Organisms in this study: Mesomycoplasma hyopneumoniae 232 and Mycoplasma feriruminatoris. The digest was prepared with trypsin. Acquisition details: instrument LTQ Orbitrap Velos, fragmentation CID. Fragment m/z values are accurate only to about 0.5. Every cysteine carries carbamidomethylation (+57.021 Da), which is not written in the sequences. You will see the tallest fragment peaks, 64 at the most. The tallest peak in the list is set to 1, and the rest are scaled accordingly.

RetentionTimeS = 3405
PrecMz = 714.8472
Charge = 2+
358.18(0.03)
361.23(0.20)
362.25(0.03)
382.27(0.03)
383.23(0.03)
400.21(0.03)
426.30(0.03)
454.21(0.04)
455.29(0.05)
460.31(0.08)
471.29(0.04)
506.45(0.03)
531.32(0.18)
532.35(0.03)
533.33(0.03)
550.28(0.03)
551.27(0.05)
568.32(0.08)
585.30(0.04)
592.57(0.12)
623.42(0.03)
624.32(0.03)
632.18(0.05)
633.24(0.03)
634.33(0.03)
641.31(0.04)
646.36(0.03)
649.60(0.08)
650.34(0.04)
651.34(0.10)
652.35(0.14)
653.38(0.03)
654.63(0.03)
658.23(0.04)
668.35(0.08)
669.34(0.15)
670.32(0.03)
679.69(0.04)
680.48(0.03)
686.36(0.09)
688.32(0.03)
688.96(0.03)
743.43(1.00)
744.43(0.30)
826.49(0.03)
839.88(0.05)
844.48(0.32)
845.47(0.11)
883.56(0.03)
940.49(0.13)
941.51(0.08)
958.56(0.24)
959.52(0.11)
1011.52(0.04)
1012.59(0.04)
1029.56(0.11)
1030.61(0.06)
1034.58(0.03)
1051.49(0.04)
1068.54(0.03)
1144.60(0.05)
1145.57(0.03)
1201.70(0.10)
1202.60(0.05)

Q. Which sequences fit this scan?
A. {"LNGDANTPDAVWR": 0.99}

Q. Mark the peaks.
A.
ion	m/z
y2	361.23
y3	460.31
y4	531.32
y5	646.36
y6	743.43
y7	844.48
y8	958.56
y9	1029.56
y10	1144.60
y11	1201.70
b4	400.21
b5	471.29
b6	585.30
b7	686.36
b11	1068.54
y7-H2O	826.49
y8-H2O	940.49
y9-H2O	1011.52
y9-NH3	1012.59
y11-H2O^2+	592.57
b4-H2O	382.27
b5-NH3	454.21
b6-NH3	568.32
b7-H2O	668.35
b7-NH3	669.34
b11-NH3	1051.49
y2 iso1	362.25
y4 iso1	532.35
b7-NH3 iso1	670.32
y6 iso1	744.43
y7 iso1	845.47
y8 iso1	959.52
y9 iso1	1030.61
y10 iso1	1145.57
y11 iso1	1202.60

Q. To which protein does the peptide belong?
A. Probable cytosol aminopeptidase (pepA, Q600J3, Mesomycoplasma hyopneumoniae), residues 288 to 300.